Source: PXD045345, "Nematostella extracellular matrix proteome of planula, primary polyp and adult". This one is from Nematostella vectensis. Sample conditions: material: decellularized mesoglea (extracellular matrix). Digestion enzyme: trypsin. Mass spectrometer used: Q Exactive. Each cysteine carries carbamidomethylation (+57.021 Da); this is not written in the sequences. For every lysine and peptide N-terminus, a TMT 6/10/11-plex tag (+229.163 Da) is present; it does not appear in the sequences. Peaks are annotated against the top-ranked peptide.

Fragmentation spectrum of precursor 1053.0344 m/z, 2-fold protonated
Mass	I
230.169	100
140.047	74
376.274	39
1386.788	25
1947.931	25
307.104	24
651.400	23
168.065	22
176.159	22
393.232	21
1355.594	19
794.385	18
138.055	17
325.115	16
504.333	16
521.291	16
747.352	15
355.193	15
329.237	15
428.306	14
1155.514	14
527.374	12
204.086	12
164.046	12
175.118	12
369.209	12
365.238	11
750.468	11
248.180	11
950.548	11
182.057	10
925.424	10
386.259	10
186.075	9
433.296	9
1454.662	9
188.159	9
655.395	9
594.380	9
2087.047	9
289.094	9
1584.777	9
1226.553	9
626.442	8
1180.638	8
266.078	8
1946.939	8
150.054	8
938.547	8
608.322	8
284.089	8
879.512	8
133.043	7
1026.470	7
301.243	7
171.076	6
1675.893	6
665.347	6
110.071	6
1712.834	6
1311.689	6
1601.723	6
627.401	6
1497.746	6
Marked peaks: {"y1": 376.274, "y2": 504.333, "y3": 651.400, "y4": 750.468, "y5": 879.512, "y6": 950.548, "y8": 1180.638, "y9": 1311.689, "y11": 1497.746, "y12": 1584.777, "y13": 1712.834, "b1": 393.232, "b2": 521.291, "b3": 608.322, "b4": 665.347, "b5": 794.385, "b6": 925.424, "b7": 1026.470, "b8": 1155.514, "b9": 1226.553, "b10": 1355.594, "b11": 1454.662, "b12": 1601.723, "a1": 365.238, "tag ion": 230.169}
Putative peptide: YQSGEMTEAEVFQK, probability 0.99
Elemental formula: C87[13C]8H147N19[15N]2O30S; Intensity explained: 43%; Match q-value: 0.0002